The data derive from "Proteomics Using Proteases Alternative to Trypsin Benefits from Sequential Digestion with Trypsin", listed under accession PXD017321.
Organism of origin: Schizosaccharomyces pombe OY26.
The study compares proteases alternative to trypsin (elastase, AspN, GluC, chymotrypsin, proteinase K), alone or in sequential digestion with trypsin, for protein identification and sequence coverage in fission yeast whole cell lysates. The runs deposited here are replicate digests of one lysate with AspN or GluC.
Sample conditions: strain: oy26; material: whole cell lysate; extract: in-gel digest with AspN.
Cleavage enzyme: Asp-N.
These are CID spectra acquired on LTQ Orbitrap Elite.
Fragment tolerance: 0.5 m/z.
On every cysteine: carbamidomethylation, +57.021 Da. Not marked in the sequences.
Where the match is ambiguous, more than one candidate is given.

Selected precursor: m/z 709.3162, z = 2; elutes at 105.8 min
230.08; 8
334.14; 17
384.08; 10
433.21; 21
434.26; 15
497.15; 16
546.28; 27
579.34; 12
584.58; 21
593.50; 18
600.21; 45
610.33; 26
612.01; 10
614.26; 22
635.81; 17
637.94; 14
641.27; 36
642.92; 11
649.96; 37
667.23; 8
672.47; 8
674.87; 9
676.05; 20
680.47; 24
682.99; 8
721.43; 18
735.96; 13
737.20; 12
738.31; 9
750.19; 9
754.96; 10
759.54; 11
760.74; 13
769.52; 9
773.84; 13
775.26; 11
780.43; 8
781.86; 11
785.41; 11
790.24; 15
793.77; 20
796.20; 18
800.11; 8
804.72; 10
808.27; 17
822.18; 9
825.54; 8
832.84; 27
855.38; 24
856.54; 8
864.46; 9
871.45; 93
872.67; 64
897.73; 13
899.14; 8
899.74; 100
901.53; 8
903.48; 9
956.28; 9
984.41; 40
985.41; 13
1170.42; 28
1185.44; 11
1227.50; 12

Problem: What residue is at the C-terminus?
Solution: That is threonine (T).

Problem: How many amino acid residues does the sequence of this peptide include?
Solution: 12 residues.

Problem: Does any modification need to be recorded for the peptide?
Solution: Negative.

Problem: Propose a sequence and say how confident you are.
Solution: DHMLINMEWGAT
Reliability: 99%
Competing matches: none

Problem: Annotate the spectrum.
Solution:
984.41 b8
649.96 b11++
1170.42 b9
610.33 b5
855.38 b7
808.27 y7
497.15 b4
790.24 y7-H2O
985.41 b8 13C
1227.50 b10
384.08 b3
230.08 y3-H2O
856.54 b7 13C

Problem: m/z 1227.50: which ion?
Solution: Ion b10 is the peak at m/z 1227.50: the first 10 residues (DHMLINMEWG), charge 1+.

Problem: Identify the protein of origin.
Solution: Hexokinase-2 (hxk2, P50521), residues 245 to 256.

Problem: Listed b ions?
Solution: b3, b4, b5, b7, b8, b9, b10 and b11.